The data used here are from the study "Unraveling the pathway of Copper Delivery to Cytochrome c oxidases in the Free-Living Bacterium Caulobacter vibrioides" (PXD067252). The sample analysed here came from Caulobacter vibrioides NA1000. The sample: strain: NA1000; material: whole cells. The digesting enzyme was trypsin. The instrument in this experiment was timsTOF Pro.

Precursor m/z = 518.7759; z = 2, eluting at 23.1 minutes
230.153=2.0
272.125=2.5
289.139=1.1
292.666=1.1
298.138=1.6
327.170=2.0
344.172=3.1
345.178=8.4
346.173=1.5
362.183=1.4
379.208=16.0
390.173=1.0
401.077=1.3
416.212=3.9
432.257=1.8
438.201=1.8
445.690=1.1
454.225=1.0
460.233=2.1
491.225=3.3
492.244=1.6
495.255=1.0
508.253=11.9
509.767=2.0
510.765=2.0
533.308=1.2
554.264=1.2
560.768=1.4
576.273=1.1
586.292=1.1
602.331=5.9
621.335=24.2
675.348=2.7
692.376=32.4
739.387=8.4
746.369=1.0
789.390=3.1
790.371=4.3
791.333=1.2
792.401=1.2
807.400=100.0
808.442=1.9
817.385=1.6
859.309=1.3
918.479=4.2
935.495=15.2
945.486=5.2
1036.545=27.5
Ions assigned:
y3 379.208
y4 508.253
y5 621.335
y6 692.376
y7 807.400
y8 935.495
b2 230.153
b3 345.178
b4 416.212
y3-NH3 362.183
y4-NH3 491.225
y6-NH3 675.348
y7-H2O 789.390
y7-NH3 790.371
y8-NH3 918.479
b3-H2O 327.170
prec-H2O^2+ 509.767
prec 1036.545
Proposed sequence: TKDALEGFR
P(correct): 99%
Other possibilities: -
PTMs: none | Elemental formula: C45H73N13O15 | Bond coverage: 6 of 8 | Source protein: DNA polymerase III subunit gamma/tau (dnaX, A0A0H3C6E2) | Neutral mass: 1035.537 Da